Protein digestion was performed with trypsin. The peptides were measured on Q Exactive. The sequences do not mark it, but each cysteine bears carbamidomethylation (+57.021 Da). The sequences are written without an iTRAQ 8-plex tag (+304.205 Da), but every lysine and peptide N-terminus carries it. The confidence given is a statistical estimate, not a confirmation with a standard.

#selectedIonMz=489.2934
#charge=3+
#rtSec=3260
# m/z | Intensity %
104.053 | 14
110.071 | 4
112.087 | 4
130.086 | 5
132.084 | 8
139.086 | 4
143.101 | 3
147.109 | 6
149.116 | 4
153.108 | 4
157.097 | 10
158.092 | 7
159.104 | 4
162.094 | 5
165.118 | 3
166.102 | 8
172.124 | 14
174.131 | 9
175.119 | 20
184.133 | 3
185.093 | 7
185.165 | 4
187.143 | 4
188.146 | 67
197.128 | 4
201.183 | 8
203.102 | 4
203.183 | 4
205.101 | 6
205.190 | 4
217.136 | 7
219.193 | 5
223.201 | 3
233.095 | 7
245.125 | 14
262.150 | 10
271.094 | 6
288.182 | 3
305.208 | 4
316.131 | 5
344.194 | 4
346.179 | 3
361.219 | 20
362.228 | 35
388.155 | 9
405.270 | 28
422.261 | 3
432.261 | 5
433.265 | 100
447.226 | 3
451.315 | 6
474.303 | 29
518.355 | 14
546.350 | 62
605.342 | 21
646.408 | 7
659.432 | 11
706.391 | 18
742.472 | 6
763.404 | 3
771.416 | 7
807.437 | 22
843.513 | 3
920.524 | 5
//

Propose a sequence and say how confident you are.
1. GAILTTMLVSR, 99%

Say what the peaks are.
imm M = 104.053 | imm R-17 = 112.087 | y1-17 = 158.092 | y1 = 175.119 | internal TT-18 = 185.093 | internal TT = 203.102 | internal TM-28 = 205.101 | internal TM = 233.095 | y2-17 = 245.125 | y2 = 262.150 | y3-17 = 344.194 | internal TML = 346.179 | y3 = 361.219 | b1 = 362.228 | a2 = 405.270 | b2 = 433.265 | internal LTTM = 447.226 | y4 = 474.303 | a3 = 518.355 | b3 = 546.350 | y5 = 605.342 | b4 = 659.432 | y6 = 706.391 | b5-18 = 742.472 | y7 = 807.437 | b6-18 = 843.513 | y8 = 920.524

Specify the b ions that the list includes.
b1, b2, b3 and b4.